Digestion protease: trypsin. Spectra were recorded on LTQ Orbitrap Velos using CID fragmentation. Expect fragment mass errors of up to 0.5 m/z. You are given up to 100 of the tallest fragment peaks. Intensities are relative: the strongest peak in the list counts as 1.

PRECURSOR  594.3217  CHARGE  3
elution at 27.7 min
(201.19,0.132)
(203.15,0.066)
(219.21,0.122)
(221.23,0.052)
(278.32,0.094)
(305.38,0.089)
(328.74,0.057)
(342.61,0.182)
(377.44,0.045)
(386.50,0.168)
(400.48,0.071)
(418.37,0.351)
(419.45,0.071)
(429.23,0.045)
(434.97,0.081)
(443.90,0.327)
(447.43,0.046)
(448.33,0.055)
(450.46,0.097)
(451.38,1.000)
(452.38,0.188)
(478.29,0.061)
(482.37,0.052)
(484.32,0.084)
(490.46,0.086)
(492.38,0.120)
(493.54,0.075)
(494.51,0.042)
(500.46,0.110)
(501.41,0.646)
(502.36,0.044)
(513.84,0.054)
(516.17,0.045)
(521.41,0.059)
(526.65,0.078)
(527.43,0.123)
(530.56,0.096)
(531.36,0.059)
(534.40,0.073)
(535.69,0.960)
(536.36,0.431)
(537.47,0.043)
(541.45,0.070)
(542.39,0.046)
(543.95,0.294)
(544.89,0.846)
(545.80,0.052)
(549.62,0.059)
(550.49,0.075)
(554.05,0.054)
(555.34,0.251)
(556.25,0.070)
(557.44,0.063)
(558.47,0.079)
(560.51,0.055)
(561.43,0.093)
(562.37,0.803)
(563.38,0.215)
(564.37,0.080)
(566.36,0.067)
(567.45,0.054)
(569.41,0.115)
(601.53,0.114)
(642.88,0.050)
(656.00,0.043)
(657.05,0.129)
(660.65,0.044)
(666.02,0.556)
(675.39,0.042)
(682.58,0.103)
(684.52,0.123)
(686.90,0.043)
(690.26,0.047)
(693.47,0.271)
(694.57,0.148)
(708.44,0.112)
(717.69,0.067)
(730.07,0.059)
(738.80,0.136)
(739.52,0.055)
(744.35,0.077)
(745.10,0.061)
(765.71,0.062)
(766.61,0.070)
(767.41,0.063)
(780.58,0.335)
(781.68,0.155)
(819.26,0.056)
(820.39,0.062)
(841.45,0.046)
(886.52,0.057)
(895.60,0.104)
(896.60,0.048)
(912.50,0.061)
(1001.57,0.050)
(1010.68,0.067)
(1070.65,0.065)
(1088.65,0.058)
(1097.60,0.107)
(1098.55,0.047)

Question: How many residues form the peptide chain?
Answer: 10 residues.

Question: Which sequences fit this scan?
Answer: [iTRAQ8plex]-LHESDDSLEK[iTRAQ8plex] [high, 99%]

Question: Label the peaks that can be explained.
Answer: y1 at 451.38; b7++ at 544.89; y2-H2O at 562.37; b6++ at 501.41; b9++ at 666.02; b1 at 418.37; y4 at 780.58; b5++ at 443.90; y3 at 693.47; b2 at 555.34; y1 13C at 452.38; b4++ at 386.50; y4 13C at 781.68; y3 13C at 694.57; b9-H2O++ at 657.05; a2 at 527.43; b3 at 684.52; b6-H2O++ at 492.38; b8++ at 601.53; y7 at 1097.60; y5 at 895.60; y9++ at 682.58; b2++ at 278.32; b5-H2O++ at 434.97; b1 13C at 419.45; b2 13C at 556.25; y6 at 1010.68; b7 at 1088.65; b5 at 886.52; y5++ at 448.33; b6 at 1001.57; y5 13C at 896.60; y7 13C at 1098.55

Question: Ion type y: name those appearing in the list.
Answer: y1, y3, y4, y5, y6, y7 and y9.

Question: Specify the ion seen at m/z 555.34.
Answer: The peak at m/z 555.34 comes from b2, that is, the first 2 residues (LH), charge 1+.